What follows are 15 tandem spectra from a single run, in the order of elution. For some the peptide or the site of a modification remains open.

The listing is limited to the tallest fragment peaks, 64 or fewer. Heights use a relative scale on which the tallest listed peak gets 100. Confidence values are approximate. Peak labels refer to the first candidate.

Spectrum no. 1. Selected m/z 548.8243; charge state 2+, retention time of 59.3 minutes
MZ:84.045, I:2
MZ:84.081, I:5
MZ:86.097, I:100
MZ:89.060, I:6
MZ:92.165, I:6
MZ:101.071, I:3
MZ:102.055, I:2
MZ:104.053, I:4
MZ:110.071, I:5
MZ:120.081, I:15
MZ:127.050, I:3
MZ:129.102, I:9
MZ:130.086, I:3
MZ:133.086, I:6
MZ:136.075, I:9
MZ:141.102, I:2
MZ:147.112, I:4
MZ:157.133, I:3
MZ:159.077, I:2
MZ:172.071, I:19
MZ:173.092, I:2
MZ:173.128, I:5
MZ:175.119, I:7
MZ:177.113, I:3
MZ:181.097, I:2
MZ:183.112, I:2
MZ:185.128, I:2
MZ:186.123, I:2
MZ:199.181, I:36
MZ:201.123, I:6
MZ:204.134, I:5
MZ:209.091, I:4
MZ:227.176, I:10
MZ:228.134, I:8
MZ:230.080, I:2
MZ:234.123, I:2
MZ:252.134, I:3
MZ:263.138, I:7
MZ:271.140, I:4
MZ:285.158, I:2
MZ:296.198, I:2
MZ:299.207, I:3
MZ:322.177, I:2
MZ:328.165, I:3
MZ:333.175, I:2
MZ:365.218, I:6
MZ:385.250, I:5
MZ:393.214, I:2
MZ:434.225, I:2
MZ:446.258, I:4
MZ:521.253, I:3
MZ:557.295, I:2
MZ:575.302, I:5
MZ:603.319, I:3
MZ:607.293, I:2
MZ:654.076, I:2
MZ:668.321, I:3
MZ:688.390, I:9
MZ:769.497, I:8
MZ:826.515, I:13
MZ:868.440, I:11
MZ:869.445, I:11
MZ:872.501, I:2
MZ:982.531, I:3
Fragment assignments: no assignments
Hits: no confident match

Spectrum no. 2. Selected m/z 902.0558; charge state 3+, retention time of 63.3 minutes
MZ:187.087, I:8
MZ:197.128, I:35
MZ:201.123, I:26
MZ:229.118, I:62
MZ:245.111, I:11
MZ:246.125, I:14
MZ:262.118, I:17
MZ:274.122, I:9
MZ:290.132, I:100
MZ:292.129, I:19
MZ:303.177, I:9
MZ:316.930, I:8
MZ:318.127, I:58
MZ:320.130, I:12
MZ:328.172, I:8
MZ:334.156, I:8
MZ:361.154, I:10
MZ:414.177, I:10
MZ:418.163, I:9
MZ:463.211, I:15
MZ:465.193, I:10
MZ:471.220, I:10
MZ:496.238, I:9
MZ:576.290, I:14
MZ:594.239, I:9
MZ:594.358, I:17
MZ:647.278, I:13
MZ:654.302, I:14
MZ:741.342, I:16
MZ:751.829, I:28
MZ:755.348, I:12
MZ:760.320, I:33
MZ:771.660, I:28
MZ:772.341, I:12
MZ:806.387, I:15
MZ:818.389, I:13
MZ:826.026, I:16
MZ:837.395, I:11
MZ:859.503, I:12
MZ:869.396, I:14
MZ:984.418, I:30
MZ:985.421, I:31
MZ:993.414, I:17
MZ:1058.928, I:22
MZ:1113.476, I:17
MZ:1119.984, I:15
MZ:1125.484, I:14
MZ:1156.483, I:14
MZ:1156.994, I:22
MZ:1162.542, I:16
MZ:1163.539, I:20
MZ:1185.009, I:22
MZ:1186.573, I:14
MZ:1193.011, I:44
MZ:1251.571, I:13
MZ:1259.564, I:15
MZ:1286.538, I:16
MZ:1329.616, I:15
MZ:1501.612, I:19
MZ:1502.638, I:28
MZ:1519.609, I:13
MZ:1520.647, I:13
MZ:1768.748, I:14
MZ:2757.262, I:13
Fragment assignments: {"201.123": "a2", "229.118": "b2", "303.177": "y2", "471.220": "b4-18", "576.290": "y4", "647.278": "y10^2", "760.320": "y12^2", "771.660": "y19^3", "837.395": "y6", "984.418": "y16-18^2", "993.414": "y16^2", "1058.928": "y17^2", "1156.994": "y19^2", "1501.612": "y12-18", "1502.638": "y12-17"}
Hits: {"VEYPVMYSTDPEN(deam)GHM(ox)FNC(cam)IQR": "weak, 60%", "VEYPVMYSTDPENGHM(ox)FN(deam)C(cam)IQR": "very weak, 30%"}

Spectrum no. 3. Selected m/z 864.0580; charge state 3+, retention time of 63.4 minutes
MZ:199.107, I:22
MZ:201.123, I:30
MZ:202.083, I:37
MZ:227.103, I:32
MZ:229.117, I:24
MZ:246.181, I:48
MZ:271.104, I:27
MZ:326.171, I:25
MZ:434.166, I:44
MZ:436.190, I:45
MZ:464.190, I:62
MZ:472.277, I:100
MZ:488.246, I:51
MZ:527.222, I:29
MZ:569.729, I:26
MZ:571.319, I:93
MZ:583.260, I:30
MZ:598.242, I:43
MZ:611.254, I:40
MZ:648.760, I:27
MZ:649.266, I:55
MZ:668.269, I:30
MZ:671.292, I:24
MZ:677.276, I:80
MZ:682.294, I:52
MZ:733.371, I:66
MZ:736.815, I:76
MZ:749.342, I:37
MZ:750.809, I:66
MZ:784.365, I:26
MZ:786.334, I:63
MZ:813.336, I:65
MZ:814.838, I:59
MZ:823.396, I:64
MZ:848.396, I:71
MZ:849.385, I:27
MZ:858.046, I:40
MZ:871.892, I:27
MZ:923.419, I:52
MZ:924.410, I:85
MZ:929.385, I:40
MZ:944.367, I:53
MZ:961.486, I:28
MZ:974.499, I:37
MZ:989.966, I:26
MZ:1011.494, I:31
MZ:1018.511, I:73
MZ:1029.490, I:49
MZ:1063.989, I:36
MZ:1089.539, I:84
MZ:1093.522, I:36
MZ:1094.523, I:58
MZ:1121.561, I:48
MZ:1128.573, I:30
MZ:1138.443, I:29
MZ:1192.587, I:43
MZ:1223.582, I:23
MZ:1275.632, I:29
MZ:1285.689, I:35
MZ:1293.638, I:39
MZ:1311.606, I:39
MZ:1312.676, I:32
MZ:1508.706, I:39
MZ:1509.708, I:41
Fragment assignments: {"201.123": "a2", "229.117": "b2", "326.171": "b3", "464.190": "y4", "1138.443": "b10", "1223.582": "y11"}
Hits: {"DIPNMFM(ox)DSAGGLGKQFEGLSDDK as its M+2 isotope": "very weak, 25%", "DIPNM(ox)FMDSAGGLGKQFEGLSDDK as its M+2 isotope": "very weak, 20%", "DIPN(deam)M(ox)FMDSAGGLGKQFEGLSDDK as its M+1 isotope": "very weak, 10%"}

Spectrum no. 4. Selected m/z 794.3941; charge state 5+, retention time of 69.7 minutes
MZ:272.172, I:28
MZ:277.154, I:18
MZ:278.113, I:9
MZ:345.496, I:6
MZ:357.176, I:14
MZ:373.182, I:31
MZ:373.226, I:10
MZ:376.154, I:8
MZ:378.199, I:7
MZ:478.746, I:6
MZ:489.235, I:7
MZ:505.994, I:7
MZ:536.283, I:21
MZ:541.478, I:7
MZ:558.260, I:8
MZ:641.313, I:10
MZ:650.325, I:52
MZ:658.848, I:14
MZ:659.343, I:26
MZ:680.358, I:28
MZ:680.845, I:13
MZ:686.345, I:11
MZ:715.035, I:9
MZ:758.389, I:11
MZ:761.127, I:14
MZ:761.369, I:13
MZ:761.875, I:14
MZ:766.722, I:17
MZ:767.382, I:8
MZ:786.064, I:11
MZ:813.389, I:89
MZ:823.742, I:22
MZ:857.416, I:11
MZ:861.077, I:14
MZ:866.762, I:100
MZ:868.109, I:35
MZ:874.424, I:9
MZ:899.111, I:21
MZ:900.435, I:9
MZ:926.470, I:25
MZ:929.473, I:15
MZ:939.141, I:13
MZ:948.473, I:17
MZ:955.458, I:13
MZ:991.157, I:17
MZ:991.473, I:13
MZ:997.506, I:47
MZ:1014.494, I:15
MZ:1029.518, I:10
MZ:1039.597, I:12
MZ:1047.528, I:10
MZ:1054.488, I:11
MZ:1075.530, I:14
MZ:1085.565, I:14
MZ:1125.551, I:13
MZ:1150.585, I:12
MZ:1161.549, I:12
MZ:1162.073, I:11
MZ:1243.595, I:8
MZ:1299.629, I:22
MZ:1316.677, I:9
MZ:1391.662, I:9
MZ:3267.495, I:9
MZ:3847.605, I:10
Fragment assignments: {"272.172": "y2", "277.154": "b2", "278.113": "internal-YN", "357.176": "internal-ENI", "373.226": "y3", "378.199": "b3", "536.283": "y4", "650.325": "y5", "686.345": "b18^3", "761.369": "b7-18", "766.722": "b20^3", "813.389": "y6", "823.742": "b23^3", "866.762": "b24^3", "899.111": "b25^3", "926.470": "y7", "997.506": "y8", "1014.494": "b28^3", "1085.565": "b19^2", "1125.551": "y9", "1299.629": "b24^2"}
Hits: {"IYTLSSNKPQRPGFSHENIQGGGEPFQALYNYTPR as its M+1 isotope": "moderate, 70%"}

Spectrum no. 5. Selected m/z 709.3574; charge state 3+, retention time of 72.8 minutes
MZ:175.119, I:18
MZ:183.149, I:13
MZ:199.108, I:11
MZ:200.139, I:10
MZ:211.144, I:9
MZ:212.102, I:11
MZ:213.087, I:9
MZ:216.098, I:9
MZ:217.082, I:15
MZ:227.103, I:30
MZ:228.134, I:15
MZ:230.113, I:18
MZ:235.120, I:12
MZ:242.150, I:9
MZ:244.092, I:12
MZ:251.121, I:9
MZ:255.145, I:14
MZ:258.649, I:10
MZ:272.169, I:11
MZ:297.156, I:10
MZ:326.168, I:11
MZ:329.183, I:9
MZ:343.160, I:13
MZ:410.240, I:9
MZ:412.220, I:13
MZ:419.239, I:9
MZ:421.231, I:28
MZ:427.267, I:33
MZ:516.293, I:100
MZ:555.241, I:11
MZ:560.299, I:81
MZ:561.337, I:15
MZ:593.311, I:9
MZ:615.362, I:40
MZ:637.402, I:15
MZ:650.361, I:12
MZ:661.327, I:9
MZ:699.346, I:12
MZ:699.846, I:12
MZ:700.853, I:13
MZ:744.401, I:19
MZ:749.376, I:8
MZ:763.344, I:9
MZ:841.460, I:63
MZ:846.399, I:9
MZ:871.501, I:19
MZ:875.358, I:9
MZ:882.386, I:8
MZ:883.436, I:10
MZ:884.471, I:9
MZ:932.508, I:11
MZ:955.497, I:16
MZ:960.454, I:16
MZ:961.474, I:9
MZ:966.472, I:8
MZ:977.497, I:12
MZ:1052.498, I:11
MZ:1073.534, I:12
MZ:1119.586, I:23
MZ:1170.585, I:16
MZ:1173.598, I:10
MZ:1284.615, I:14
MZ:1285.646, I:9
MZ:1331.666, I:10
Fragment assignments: {"175.119": "y1", "183.149": "internal-IP-28", "199.108": "internal-PE-28", "200.139": "b2", "211.144": "internal-IP", "212.102": "internal-NP", "216.098": "internal-EN-28", "217.082": "internal-DT", "227.103": "internal-PE", "228.134": "internal-NI", "244.092": "internal-EN", "255.145": "y2-17", "258.649": "y4^2", "272.169": "y2", "297.156": "b3-17", "326.168": "internal-PEV", "410.240": "b4-17", "412.220": "y7-18^2", "419.239": "y3", "421.231": "y7^2", "427.267": "b4", "516.293": "y4", "615.362": "y5", "637.402": "b6", "744.401": "y6", "841.460": "y7", "955.497": "y8", "1170.585": "b11", "1284.615": "b12"}
Hits: {"KANIPIMDTGENPEVPFPR as its M+1 isotope": "strong, 85%"}

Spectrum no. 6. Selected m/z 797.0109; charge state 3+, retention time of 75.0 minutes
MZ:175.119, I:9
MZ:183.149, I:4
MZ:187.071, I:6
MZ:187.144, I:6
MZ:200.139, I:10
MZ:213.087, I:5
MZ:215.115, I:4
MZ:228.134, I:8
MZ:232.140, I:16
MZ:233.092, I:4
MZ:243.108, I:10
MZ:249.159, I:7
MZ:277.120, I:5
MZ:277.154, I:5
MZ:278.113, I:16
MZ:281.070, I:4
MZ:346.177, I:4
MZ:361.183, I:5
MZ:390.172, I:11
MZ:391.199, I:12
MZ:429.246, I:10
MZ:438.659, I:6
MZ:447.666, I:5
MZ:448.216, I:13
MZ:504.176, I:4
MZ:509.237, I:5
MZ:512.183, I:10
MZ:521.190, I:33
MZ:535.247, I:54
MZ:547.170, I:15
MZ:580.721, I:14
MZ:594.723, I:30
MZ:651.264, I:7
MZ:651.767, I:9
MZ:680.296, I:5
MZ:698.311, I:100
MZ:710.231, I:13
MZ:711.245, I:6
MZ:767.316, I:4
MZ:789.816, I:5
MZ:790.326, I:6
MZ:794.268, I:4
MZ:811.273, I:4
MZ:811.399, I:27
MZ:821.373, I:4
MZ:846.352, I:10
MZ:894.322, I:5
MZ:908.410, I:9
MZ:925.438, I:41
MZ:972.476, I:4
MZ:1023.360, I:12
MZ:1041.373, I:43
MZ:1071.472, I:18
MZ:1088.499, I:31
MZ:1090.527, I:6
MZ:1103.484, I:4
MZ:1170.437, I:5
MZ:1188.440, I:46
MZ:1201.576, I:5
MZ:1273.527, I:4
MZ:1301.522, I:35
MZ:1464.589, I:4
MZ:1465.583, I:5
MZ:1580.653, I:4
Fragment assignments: {"175.119": "y1", "187.071": "internal-EG", "200.139": "internal-NL-28", "215.115": "y2-17", "228.134": "internal-NL", "232.140": "y2", "249.159": "internal-LY-28", "277.120": "internal-EF", "277.154": "internal-LY", "278.113": "internal-YN", "281.070": "b2", "361.183": "y3", "391.199": "internal-LYN", "447.666": "b7-18^2", "448.216": "y4", "512.183": "b8-18^2", "521.190": "b8^2", "535.247": "y5", "547.170": "b4", "594.723": "b9^2", "651.264": "b10^2", "651.767": "b10^2 isotope", "680.296": "y6-18", "698.311": "y6", "710.231": "b5", "789.816": "b12^2", "811.273": "b6", "811.399": "y7", "846.352": "b13^2", "894.322": "b7-18", "908.410": "y8-17", "925.438": "y8", "1023.360": "b8-18", "1041.373": "b8", "1071.472": "y9-17", "1088.499": "y9", "1170.437": "b9-18", "1188.440": "b9", "1201.576": "y10", "1273.527": "a10", "1301.522": "b10", "1464.589": "b11", "1465.583": "b11 isotope"}
Hits: {"C(pyrocam)HEHYTTEFLYNLYSSEGR": "moderate, 75%"}

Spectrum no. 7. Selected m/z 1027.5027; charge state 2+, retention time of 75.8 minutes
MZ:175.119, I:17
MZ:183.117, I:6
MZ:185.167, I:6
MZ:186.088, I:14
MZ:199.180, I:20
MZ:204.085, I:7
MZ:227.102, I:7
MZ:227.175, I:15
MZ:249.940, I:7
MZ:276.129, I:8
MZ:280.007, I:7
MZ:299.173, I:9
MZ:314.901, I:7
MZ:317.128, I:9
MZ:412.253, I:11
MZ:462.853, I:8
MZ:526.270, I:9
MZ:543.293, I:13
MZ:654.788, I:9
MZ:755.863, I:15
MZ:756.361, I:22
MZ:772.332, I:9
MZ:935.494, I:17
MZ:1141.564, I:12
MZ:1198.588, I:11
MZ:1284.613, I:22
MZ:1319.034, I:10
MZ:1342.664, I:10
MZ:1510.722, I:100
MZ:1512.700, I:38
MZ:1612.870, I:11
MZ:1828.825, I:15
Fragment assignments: {"175.119": "y1", "186.088": "internal-AN", "199.180": "a2", "227.102": "internal-PE", "227.175": "b2", "299.173": "internal-IAN", "317.128": "internal-ANM", "412.253": "b4", "526.270": "b5-17", "543.293": "b5", "755.863": "y13^2", "756.361": "y13^2 isotope", "1284.613": "y11", "1510.722": "y13"}
Hits: {"LIANMPESGPSYEFQLTR as its M+1 isotope": "strong, 90%"}

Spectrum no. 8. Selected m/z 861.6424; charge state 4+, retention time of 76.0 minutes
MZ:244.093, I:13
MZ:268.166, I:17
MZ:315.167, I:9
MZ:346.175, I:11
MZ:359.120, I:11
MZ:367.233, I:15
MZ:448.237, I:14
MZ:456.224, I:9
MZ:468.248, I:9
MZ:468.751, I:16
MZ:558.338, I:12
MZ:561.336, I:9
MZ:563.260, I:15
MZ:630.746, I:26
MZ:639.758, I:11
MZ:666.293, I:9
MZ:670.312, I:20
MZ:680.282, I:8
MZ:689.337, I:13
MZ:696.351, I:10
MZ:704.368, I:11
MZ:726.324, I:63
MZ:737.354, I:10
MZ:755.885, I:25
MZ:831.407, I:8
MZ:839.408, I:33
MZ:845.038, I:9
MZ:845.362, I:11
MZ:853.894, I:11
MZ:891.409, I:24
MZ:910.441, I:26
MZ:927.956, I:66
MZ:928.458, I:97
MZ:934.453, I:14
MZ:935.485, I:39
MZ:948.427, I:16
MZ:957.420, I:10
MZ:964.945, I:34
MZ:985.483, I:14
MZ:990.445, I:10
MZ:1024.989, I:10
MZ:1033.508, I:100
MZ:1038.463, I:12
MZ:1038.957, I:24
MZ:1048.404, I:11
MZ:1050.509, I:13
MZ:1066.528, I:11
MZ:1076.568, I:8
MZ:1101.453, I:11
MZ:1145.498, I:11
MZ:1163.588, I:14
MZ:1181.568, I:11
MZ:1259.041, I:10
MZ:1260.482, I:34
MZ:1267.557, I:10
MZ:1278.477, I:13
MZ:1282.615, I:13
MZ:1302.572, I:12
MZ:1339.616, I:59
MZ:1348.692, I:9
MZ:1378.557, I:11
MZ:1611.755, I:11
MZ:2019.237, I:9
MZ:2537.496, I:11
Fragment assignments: {"244.093": "b3", "359.120": "b4", "456.224": "internal-PNPF", "630.746": "b12-18^2", "639.758": "b12^2", "680.282": "b13-18^2", "689.337": "y17^3", "696.351": "y5", "927.956": "y15^2", "928.458": "y15^2 isotope", "1024.989": "y17-17^2", "1033.508": "y17^2", "1048.404": "b10", "1066.528": "y8", "1181.568": "y9", "1260.482": "b12-18", "1278.477": "b12", "1282.615": "y10"}
Hits: {"GDADTKDESEETVPNPFSQLTDQELEEYKK as its M+1 isotope": "moderate, 80%"}

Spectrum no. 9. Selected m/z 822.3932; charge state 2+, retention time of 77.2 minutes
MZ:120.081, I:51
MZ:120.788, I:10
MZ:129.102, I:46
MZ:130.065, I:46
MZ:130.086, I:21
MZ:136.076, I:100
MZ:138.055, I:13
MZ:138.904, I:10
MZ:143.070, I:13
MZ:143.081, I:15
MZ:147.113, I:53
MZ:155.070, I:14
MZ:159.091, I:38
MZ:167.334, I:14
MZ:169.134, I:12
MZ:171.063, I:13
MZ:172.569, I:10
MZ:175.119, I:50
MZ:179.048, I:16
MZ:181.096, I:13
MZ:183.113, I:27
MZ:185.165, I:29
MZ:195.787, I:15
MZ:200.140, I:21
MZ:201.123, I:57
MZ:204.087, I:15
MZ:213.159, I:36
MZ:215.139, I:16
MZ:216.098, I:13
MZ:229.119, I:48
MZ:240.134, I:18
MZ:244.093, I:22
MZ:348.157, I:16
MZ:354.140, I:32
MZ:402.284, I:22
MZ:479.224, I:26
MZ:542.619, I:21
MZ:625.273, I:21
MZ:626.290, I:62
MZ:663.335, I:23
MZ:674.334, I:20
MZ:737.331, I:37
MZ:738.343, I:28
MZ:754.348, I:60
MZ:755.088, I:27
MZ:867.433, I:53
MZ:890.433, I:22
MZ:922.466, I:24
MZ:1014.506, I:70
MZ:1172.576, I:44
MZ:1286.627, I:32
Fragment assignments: {"120.081": "F immonium", "129.102": "y1-18", "130.086": "y1-17", "147.113": "y1", "159.091": "W immonium", "201.123": "a2", "216.098": "internal-EN-28", "229.119": "b2", "244.093": "internal-EN", "348.157": "y2-17", "479.224": "y3", "626.290": "y4", "737.331": "y5-17", "754.348": "y5", "867.433": "y6", "890.433": "b8", "1014.506": "y7", "1172.576": "y9", "1286.627": "y10"}
Hits: {"LDENSAFLQFNW(diox)K": "strong, 90%"}

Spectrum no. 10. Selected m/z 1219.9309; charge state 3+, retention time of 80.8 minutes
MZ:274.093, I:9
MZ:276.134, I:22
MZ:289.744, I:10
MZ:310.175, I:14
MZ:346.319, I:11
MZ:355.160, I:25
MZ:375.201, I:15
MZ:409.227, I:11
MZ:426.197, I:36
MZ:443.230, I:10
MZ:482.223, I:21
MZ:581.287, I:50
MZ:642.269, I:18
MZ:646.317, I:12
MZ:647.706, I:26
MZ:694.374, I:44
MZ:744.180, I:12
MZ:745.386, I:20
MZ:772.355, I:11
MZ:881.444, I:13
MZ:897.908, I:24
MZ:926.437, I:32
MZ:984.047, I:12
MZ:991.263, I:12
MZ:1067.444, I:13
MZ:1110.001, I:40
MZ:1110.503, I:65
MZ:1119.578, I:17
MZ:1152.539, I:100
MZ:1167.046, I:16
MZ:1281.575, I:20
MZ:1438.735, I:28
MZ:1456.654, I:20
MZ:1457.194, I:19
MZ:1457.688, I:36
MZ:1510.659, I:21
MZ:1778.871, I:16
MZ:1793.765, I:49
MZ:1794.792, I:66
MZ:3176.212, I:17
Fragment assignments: {"276.134": "b2", "310.175": "y2", "355.160": "internal-PQE", "375.201": "b3", "426.197": "internal-PQEA", "482.223": "internal-PPTDA", "581.287": "internal-PPTDAV", "745.386": "b7", "897.908": "y16^2", "926.437": "y8", "1110.503": "y20^2", "1152.539": "y10", "1167.046": "y21^2", "1281.575": "y11", "1438.735": "b14", "1457.194": "y27^2", "1457.688": "y27^2 isotope", "1794.792": "y16"}
Hits: {"FQVAVEAPPTDAVLPQEAPADTQ(deam)EPEPTDTTTYK": "moderate, 80%"}

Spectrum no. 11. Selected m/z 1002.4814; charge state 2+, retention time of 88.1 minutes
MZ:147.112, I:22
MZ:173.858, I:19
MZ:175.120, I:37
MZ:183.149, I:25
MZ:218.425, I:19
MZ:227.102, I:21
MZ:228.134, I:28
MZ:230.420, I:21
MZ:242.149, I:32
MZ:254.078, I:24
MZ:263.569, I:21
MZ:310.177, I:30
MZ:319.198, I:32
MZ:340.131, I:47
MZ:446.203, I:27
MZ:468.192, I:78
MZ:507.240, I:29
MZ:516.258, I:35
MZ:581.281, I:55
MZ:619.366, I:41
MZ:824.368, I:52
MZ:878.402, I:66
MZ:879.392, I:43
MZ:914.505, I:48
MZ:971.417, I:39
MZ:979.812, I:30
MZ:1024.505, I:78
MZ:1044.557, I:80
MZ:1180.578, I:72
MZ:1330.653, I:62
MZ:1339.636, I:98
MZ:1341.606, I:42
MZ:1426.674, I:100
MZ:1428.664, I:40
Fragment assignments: {"147.112": "y1", "319.198": "y3", "340.131": "b3", "468.192": "b4", "581.281": "b5", "824.368": "b7", "1024.505": "y9", "1180.578": "y11"}
Hits: {"C(pyrocam)PVQLNEGVSFQDLDTAK": "weak, 40%"}

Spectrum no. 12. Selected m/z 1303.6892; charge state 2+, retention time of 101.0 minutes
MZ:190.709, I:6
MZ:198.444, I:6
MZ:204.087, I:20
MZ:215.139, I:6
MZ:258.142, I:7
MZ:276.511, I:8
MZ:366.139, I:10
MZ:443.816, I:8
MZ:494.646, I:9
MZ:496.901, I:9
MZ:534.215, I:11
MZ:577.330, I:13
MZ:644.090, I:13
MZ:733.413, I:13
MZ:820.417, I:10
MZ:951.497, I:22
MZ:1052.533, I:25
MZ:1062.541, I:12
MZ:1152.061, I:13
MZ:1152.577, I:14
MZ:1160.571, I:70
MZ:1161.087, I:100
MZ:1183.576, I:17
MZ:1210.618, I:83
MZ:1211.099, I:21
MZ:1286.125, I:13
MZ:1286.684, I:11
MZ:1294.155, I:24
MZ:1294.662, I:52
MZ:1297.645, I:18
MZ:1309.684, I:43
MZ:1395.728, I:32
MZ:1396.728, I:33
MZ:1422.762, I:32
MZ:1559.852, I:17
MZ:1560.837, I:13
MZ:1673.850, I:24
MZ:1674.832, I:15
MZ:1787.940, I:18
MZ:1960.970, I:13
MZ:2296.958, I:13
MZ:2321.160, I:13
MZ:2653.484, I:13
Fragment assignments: {"215.139": "b2", "1210.618": "b10", "1294.155": "precursor-18^2", "1294.662": "precursor-17^2", "1395.728": "b12", "1396.728": "b12 isotope"}
Hits: {"LTDFNFLM(ox)VLGKGSFGKVMLSER as its M+1 isotope": "weak, 45%"}

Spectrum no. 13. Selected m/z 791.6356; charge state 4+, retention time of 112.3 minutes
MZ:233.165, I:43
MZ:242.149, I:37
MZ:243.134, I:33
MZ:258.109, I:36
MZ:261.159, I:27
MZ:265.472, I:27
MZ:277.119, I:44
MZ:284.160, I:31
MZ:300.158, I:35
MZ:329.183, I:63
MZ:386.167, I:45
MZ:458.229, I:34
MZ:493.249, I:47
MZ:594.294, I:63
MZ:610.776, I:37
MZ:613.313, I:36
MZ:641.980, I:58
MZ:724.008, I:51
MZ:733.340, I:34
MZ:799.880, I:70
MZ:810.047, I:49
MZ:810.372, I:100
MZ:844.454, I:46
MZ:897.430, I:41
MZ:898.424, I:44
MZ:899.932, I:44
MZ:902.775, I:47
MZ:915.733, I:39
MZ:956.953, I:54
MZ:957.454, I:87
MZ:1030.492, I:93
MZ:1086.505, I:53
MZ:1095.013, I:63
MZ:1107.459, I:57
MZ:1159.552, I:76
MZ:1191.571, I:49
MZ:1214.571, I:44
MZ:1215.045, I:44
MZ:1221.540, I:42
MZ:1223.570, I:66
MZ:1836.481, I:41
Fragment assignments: {"233.165": "internal-FL-28", "242.149": "internal-LQ", "243.134": "internal-LE", "258.109": "internal-QE", "261.159": "internal-FL", "277.119": "internal-EF", "329.183": "b3", "458.229": "b4", "594.294": "y6", "610.776": "y11^2", "799.880": "y15^2", "810.372": "y8", "899.932": "y17^2", "902.775": "y24^3", "956.953": "y18^2", "957.454": "b8-18", "1030.492": "y19^2", "1086.505": "b9-18", "1095.013": "y20^2", "1107.459": "y10", "1159.552": "y21^2", "1214.571": "y22-18^2", "1215.045": "y22-17^2", "1223.570": "y22^2"}
Hits: {"TNLEFLQEQ(deam)FNSIAAHVLHC(cam)TDSGFGAR": "weak, 40%", "TNLEFLQEQFNSIAAHVLHC(cam)TDSGFGAR as its M+1 isotope": "very weak, 35%", "TNLEFLQEQFN(deam)SIAAHVLHC(cam)TDSGFGAR": "very weak, 5%"}

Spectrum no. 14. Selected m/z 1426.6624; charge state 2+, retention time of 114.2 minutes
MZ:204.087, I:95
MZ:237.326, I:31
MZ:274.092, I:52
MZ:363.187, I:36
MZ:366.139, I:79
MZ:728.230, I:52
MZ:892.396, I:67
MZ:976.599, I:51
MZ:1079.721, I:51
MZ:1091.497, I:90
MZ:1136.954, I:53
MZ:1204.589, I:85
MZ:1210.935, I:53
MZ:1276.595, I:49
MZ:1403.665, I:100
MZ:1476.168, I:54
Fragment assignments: {"363.187": "y3", "892.396": "y8", "1091.497": "y10", "1204.589": "y11", "1403.665": "y13"}
Hits: {"TEGSLEGC(cam)LDC(cam)LLQALAQNNAETSEK as its M+1 isotope": "weak, 60%"}

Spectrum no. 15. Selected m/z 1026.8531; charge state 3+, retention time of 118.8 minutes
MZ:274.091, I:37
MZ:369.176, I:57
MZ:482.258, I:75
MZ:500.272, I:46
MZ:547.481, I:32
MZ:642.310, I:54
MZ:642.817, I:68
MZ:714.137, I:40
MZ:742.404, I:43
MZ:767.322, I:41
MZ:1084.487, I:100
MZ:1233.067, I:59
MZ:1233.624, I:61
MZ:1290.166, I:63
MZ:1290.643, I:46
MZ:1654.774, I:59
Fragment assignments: {"369.176": "b4-18", "482.258": "b5-18", "500.272": "b5", "642.310": "y5", "742.404": "b7", "1084.487": "y11", "1233.624": "y25^2", "1290.166": "y26^2", "1654.774": "y17"}
Hits: {"GDITLLEVDAIVNAAN(deam)ASLLGGGGVDGC(cam)IHR": "very weak, 35%", "GDITLLEVDAIVN(deam)AANASLLGGGGVDGC(cam)IHR": "very weak, 20%"}

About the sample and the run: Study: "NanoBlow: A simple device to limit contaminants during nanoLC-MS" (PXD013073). Taxon: Mus musculus. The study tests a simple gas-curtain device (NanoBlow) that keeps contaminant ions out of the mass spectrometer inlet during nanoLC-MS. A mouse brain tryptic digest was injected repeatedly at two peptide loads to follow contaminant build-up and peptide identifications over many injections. Conditions of this sample: material: brain tryptic digest; dose: 100 ng peptide injected. Enzyme used for proteolysis: trypsin. Spectra were recorded on Q Exactive using HCD fragmentation.